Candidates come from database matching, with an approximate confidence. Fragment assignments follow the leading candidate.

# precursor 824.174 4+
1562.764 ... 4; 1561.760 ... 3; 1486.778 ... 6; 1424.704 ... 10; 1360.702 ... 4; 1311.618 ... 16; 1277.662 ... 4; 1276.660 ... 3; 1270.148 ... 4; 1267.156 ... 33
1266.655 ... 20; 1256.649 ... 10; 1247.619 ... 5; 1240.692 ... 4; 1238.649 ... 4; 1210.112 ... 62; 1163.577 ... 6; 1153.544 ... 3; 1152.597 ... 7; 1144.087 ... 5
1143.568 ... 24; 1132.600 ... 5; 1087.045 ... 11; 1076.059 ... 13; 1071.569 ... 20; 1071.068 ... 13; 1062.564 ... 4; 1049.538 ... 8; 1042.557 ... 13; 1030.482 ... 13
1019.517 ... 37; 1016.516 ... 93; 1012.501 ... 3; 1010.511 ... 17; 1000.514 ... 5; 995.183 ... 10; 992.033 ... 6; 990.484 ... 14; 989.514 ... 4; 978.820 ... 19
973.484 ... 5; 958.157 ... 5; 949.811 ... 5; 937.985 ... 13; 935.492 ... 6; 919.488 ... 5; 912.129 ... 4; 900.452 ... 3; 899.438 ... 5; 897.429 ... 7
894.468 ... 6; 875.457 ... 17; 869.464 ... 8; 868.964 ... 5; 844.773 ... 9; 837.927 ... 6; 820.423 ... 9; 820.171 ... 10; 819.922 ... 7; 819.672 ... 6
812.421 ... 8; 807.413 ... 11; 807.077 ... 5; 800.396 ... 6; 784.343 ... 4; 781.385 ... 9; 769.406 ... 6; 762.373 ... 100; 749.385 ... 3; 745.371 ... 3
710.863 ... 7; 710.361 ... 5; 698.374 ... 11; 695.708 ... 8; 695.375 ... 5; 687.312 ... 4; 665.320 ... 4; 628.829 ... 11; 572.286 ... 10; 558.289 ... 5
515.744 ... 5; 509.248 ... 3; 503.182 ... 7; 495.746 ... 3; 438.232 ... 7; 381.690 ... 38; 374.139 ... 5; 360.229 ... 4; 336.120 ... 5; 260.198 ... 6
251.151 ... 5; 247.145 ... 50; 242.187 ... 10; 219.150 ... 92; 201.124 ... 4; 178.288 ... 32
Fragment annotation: 260.198 -> y2; 665.320 -> y5; 762.373 -> y6; 381.690 -> y6++; 875.457 -> y7; 438.232 -> y7++; 990.484 -> y8; 495.746 -> y8++; 1153.544 -> y9; 1311.618 -> y11; 1424.704 -> y12; 1561.760 -> y13; 781.385 -> y13++; 837.927 -> y14++; 894.468 -> y15++; 937.985 -> y16++; 1019.517 -> y17++; 1076.059 -> y18++; 1132.600 -> y19++; 1270.148 -> y22++; 949.811 -> y25+++; 978.820 -> y26+++; 1016.516 -> y27+++; 1049.538 -> y28+++; 247.145 -> b2; 360.229 -> b3; 899.438 -> b9; 1030.482 -> b10; 515.744 -> b10++; 1143.568 -> b11; 572.286 -> b11++; 1256.649 -> b12; 628.829 -> b12++; 710.361 -> b13++; 935.492 -> b17++; 992.033 -> b18++; 1042.557 -> b19++; 695.375 -> b19+++; 1071.068 -> b20++; 1152.597 -> b21++; 1210.112 -> b22++; 807.077 -> b22+++; 1266.655 -> b23++; 844.773 -> b23+++; 242.187 -> y2-H2O; 698.374 -> y6-CH4SO; 1247.619 -> y11-CH4SO; 1360.702 -> y12-CH4SO; 749.385 -> y13-CH4SO++; 1010.511 -> y17-H2O++; 1238.649 -> b12-H2O; 745.371 -> b14-NH3++; 1062.564 -> b20-NH3++; 1144.087 -> b21-NH3++; 219.150 -> a2; 819.672 -> parent-H2O++++; 819.922 -> parent-NH3++++; 201.124 -> int(LS); 251.151 -> int(LH); 336.120 -> int(GYD); 374.139 -> int(PM(ox)E); 503.182 -> int(PM(ox)EE); 695.708 -> b19+++ iso1; 710.863 -> b13++ iso1; 807.413 -> b22+++ iso1; 820.171 -> parent-NH3++++ iso1; 820.423 -> parent-NH3++++ iso2; 1071.569 -> b20++ iso1; 1267.156 -> b23++ iso1; 1562.764 -> y13 iso1
Candidates, best first:
  FVLSNGHGSMLIYSLLHLTGYDLPM(ox)EELK | 99%
Molecular formula: C150H233N35O44S2 | Monoisotopic mass: 3292.6512 Da | Cleavages seen: 22 of 28 | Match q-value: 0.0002 | Source protein: Transketolase 1 (tktA, P27302) | Organism: Escherichia coli | Precursor neutral mass: 3292.667 Da | Residues the ladder does not order: N5-H7, G8-S9, M25-E27, L28-K29

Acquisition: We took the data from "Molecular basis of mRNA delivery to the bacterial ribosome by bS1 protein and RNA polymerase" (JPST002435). The origin of the sample is Escherichia coli. Conditions of this sample: fraction: peptide SEC fraction 6. The enzyme used for digestion was trypsin. Recorded with HCD fragmentation (instrument: Orbitrap Fusion Lumos).